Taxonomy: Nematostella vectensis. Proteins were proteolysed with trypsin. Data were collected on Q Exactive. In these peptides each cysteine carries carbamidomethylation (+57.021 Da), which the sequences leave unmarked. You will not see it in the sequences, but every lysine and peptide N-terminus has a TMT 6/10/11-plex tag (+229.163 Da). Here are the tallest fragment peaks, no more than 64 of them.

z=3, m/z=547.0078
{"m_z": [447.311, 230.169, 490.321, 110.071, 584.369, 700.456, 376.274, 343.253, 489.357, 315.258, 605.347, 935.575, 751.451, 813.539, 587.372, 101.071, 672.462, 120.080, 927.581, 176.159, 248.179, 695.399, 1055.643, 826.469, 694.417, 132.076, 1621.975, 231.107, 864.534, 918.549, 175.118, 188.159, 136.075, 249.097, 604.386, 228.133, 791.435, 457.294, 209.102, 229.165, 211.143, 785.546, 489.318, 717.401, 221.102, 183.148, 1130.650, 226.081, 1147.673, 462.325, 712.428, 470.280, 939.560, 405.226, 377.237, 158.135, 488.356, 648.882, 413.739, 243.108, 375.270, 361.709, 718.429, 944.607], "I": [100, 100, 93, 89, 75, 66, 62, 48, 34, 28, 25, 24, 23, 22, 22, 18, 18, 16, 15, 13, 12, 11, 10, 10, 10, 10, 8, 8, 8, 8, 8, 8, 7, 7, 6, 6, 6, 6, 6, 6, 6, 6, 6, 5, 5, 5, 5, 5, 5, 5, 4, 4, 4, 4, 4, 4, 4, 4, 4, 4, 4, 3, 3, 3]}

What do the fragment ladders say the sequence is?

The precursor at m/z 547.0078 with charge 3+ has a neutral mass of 1638.002 Da.

From the C-terminus, the y series, with water plus one proton (19.018) as its origin:
y1 376.274: +357.256 = K(+229.16)
y2 447.311: +71.037 = A
y3 584.369: +137.058 = H
y4 712.428: +128.059 = Q
y5 826.469: +114.041 = N
y6 939.560: +113.091 = L/I
Between the last y ion and the whole peptide (MH+): 699.45 = a stretch that the mass alone does not identify

b series from the N-terminal end, starting value H+ (1.007):
b1 343.253: +342.246 = L/I with the terminal +229.16
b2 490.321: +147.068 = F
b3 587.372: +97.051 = P
b4 700.456: +113.084 = L/I
b5 813.539: +113.083 = L/I
b6 927.581: +114.042 = N
b7 1055.643: +128.062 = Q
Step from the final b ion to the whole peptide (MH+ - H2O): 565.36 = a stretch that the mass alone does not identify

The peptide matched here is IFPLLNQHAK; its mass is calculated as 1638.002 Da. Caveat: nothing in these steps tells L from I.

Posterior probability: 99%
Fragment annotation: 376.274: y1, 447.311: y2, 584.369: y3, 712.428: y4, 826.469: y5, 413.739: y5²⁺, 939.560: y6, 470.280: y6²⁺, 648.882: y9²⁺, 343.253: b1, 490.321: b2, 587.372: b3, 700.456: b4, 813.539: b5, 927.581: b6, 1055.643: b7, 694.417: y4-H2O, 695.399: y4-NH3, 405.226: y5-NH3²⁺, 315.258: a1, 462.325: a2, 672.462: a4, 785.546: a5, 183.148: internal-PL-CO, 209.102: internal-HA, 211.143: internal-PL, 228.133: internal-LN, 243.108: internal-NQ, 101.071: immonium Q, 110.071: immonium H, 120.080: immonium F, 230.169: cleaved tag